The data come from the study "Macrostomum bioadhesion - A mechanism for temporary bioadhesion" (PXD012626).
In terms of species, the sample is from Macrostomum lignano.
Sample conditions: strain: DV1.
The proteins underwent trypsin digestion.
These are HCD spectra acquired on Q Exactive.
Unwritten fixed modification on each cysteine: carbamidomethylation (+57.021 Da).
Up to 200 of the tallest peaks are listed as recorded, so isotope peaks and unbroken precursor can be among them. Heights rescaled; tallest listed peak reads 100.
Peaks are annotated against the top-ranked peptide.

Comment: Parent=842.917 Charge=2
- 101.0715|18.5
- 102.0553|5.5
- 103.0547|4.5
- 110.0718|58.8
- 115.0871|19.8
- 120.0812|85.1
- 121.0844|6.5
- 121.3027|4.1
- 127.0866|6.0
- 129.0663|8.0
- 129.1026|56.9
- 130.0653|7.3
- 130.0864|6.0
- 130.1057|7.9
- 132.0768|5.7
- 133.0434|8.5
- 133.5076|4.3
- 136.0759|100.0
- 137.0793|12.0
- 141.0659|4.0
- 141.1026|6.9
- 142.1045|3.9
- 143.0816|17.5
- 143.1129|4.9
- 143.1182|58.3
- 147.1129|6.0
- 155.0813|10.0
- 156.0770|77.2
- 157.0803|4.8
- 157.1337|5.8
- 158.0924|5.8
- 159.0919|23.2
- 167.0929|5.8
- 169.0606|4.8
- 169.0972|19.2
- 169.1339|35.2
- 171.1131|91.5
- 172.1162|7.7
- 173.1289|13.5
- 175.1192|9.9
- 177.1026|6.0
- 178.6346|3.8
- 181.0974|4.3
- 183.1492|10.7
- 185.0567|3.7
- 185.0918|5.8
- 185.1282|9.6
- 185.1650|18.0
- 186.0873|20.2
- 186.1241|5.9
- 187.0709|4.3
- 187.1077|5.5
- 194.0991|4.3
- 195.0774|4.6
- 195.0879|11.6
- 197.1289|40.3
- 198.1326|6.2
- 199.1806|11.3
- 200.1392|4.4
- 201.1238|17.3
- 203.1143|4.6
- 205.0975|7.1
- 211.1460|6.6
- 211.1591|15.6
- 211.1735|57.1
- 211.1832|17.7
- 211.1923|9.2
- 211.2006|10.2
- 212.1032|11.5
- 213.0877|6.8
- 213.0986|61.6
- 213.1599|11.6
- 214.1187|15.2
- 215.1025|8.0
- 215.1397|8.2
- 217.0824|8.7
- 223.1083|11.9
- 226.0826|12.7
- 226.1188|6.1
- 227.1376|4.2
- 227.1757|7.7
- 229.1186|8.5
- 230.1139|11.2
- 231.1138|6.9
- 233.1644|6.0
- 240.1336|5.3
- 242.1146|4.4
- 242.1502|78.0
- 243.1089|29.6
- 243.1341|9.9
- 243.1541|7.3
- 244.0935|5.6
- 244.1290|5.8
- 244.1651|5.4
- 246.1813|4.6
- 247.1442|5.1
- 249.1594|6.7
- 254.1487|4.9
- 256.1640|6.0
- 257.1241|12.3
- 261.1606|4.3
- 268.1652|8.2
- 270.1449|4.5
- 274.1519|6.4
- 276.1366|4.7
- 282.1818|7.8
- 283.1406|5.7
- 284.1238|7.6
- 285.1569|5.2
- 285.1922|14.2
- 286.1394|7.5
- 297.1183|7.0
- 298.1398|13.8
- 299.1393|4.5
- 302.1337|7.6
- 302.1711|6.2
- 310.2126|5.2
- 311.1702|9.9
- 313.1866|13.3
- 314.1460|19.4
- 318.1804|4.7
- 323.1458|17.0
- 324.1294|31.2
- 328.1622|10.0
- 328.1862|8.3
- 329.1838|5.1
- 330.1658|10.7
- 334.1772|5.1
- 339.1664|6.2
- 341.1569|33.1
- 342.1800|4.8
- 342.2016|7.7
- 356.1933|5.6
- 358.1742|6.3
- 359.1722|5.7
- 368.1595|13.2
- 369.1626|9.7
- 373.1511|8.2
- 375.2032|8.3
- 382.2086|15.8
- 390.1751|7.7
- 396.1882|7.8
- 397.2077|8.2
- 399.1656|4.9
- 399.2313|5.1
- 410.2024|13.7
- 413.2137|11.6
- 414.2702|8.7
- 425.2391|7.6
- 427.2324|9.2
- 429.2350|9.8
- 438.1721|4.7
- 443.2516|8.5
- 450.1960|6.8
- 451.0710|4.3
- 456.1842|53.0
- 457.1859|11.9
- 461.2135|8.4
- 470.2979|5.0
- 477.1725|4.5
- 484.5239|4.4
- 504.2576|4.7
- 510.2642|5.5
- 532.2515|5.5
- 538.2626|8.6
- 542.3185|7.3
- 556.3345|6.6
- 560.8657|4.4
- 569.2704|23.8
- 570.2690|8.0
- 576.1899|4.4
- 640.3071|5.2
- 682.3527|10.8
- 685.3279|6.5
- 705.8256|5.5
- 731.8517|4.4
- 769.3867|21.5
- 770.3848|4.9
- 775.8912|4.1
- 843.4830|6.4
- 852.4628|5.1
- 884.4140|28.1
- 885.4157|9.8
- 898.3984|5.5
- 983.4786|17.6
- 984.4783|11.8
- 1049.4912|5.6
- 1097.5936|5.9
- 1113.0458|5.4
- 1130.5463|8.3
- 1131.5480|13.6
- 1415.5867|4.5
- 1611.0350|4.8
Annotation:
immonium Q	101.0715
immonium H	110.0718
internal-AA-CO	115.0871
immonium F	120.0812
immonium F iso1	121.0844
internal-AA	143.0816
a2+	143.1182
y1+	156.0770
y1+ iso1	157.0803
internal-AN-CO	158.0924
b2+	171.1131
b2+ iso1	172.1162
internal-SL-CO	173.1289
internal-AN	186.0873
internal-VD-CO	187.1077
y2-H2O+	195.0879
internal-LI-CO	199.1806
internal-SL	201.1238
y2+	213.0986
internal-AAA	214.1187
internal-VD	215.1025
internal-LI	227.1757
internal-ID	229.1186
b3+	242.1502
internal-NQ	243.1089
b3+ iso1	243.1541
internal-DQ	244.0935
internal-FV	247.1442
internal-AAN	257.1241
internal-QF	276.1366
internal-VDS-H2O	284.1238
a4+	285.1922
internal-VDS	302.1337
b4+	313.1866
internal-ANQ	314.1460
y3-H2O+	323.1458
y3-NH3+	324.1294
internal-AAAN	328.1622
y3+	341.1569
internal-LID	342.2016
internal-QFV	375.2032
internal-NQF	390.1751
b5-NH3+	410.2024
b5+	427.2324
internal-DSLI	429.2350
y4-H2O+	438.1721
y4+	456.1842
y4+ iso1	457.1859
internal-ANQF	461.2135
b6-NH3+	538.2626
y5+	569.2704
y5+ iso1	570.2690
y6+	682.3527
b7-NH3+	685.3279
y7+	769.3867
y7+ iso1	770.3848
y8+	884.4140
y8+ iso1	885.4157
y9+	983.4786
y9+ iso1	984.4783
y10+	1130.5463
Ranking:
1. VAAANQFVDSLIDQGH [high]
Modified residues: none
Formula: C73H113N21O25
Theoretical neutral mass: 1683.8216 Da
Backbone bonds with an ion: 14 of 15
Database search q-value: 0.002
Observed mass: 1683.819 Da
Termini: one end was not made by the enzyme
Order not fixed by the main ion series: V1-A2